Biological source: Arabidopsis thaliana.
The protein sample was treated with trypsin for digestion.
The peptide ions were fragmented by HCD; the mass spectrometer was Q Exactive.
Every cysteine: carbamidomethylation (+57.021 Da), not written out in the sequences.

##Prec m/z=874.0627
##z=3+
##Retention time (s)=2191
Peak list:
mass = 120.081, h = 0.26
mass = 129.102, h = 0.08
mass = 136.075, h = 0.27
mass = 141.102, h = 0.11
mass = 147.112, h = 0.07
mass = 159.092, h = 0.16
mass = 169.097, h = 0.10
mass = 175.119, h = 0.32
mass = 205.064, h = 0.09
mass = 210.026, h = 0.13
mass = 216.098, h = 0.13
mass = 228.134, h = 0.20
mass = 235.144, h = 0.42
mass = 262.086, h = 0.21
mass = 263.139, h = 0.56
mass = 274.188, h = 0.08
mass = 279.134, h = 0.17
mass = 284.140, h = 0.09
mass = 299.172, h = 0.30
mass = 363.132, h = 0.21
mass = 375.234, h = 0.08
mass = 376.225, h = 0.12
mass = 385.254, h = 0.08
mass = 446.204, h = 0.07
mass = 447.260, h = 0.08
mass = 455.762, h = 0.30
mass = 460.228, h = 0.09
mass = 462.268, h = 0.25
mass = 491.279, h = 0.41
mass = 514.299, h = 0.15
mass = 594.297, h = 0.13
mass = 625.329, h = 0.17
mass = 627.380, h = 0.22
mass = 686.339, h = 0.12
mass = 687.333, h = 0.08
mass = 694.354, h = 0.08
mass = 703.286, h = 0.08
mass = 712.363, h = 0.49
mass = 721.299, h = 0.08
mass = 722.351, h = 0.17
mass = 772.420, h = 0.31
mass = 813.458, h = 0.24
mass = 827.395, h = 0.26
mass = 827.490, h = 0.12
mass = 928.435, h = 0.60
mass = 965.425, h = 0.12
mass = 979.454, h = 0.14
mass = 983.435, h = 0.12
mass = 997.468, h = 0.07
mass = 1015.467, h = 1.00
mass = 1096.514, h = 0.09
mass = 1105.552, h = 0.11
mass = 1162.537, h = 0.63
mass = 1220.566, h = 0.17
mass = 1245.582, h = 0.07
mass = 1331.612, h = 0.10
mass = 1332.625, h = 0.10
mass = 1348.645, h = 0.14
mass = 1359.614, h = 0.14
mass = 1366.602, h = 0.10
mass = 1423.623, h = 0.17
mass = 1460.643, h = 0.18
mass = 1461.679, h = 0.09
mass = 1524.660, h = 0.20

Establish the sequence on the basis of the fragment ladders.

Since the precursor at m/z 874.0627 has charge 3+, its neutral mass is 2619.166 Da.

y series | from C-terminus | start H2O + H+ (19.018):
y1 175.119: +156.101 = R
y2 274.188: +99.069 = V
y3 375.234: +101.046 = T
y4 462.268: +87.034 = S
y5 625.329: +163.061 = Y
y6 712.363: +87.034 = S
y7 827.395: +115.032 = D
y8 928.435: +101.040 = T
y9 1015.467: +87.032 = S
y10 1162.537: +147.070 = F
y12 1366.602: +204.065 = a gap that could be G + M(+15.99)
y13 1423.623: +57.021 = G
y14 1524.660: +101.037 = T
MH+ - last y ion: 1095.51 = unidentified residues

b ladder, read from the N-terminal end, beginning with a proton (1.007):
b2 263.139: +262.132 = a gap that could be V + Y
b3 376.225: +113.086 = L/I
b4 447.260: +71.035 = A
b5 594.297: +147.037 = M(+15.99)
b ion 722.351: +128.054 = a gap that could be Q, or A + G
b ion 983.435: +261.084 = a gap that could be C(+57.02) + T, or M(+15.99) + N
b ion 1096.514: +113.079 = L/I

What the steps support is [262.132]LAM[+15.9949][128.054][261.084]LTG[204.065]FSTDSYSTVR; they leave the rest open. Leu and Ile weigh the same, so both are written L.

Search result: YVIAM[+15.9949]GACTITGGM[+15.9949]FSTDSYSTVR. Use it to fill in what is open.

262.132: YV, 262.132 by calculation
128.054: GA, 128.059 by calculation
261.084: C[+57.0215]T, 261.078 by calculation
204.065: GM[+15.9949], 204.057 by calculation
The peptide's calculated mass is 2619.166 Da.

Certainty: very strong
Peak annotations: 120.081 imm(F), 136.075 imm(Y), 175.119 y1+, 205.064 int. M[+15.9949]G, 216.098 int. TGG, 235.144 a2+, 262.086 int. CT, 263.139 b2+, 274.188 y2+, 363.132 int. TGGM[+15.9949], 375.234 y3+, 376.225 b3+, 446.204 int. ACTI, 447.260 b4+, 462.268 y4+, 594.297 b5+, 625.329 y5+, 694.354 y6-H2O+, 712.363 y6+, 722.351 b7+, 827.395 y7+, 928.435 y8+, 965.425 b9-H2O+, 983.435 b9+, 997.468 y9-H2O+, 1015.467 y9+, 1096.514 b10+, 1162.537 y10+, 1245.582 y11-CH4SO+, 1359.614 y13-CH4SO+, 1366.602 y12+, 1423.623 y13+, 1524.660 y14+